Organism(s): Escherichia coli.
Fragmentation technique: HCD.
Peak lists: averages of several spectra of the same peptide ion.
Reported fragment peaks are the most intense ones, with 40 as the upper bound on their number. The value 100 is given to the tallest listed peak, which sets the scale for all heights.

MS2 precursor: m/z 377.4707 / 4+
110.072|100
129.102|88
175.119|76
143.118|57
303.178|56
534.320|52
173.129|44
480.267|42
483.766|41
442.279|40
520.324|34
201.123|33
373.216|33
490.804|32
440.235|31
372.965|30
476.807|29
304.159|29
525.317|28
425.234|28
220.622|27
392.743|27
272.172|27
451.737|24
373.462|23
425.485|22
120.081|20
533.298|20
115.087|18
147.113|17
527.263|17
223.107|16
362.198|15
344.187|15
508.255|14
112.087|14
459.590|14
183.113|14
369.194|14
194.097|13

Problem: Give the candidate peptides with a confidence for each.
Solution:
1) LRATVSRPVSHQR 99%

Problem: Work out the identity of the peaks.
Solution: immonium H at 110.072, immonium R-NH3 at 112.087, internal TV-CO at 173.129, y1 at 175.119, internal TV-H2O at 183.113, internal TV at 201.123, y3^2+ at 220.622, y2 at 303.178, y6^2+ at 362.198, parent-H2O^4+ at 372.965, parent-NH3^4+ at 373.216, parent-NH3^4+ 13C at 373.462, b7^2+ at 392.743, y3 at 440.235, b4 at 442.279, y8^2+ at 483.766, b9^2+ at 490.804, b10-H2O^2+ at 525.317, y4 at 527.263, y9^2+ at 533.298, b10^2+ at 534.320

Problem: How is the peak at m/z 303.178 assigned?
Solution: Identity of m/z 303.178: y2 - the last 2 residues (QR), charge 1+.

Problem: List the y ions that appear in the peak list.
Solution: y1, y2, y3, y4, y6, y8 and y9.

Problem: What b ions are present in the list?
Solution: b4, b7, b9 and b10.

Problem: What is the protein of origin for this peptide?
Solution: DNA helicase II (uvrD, P03018), residues 646 to 658.